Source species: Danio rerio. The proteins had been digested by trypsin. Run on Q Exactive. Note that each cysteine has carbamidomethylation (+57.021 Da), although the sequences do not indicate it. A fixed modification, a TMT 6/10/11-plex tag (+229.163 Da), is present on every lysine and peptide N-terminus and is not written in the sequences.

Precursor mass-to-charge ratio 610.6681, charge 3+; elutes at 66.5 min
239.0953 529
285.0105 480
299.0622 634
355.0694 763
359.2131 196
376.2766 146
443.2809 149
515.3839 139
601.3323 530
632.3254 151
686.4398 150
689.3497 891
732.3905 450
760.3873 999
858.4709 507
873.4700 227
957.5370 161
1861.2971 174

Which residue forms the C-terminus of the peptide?
Arginine (R)

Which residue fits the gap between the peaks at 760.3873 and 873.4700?
Measured gap 113.0827 versus residue mass 113.0841: a match to leucine or isoleucine (L/I).

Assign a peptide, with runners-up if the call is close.
ELCGAIVGSLPESIR, probability 0.99

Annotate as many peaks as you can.
| m/z | ion |
|---|---|
| 359.21 | b1 |
| 601.33 | y5 |
| 632.33 | b3 |
| 689.35 | b4 |
| 732.39 | a5 |
| 760.39 | b5 |
| 858.47 | y8 |
| 873.47 | b6 |
| 957.54 | y9 |

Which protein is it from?
Complement C3a.1 precursor (c3a.1, A0A8M1P7C1), residues 1138 to 1152.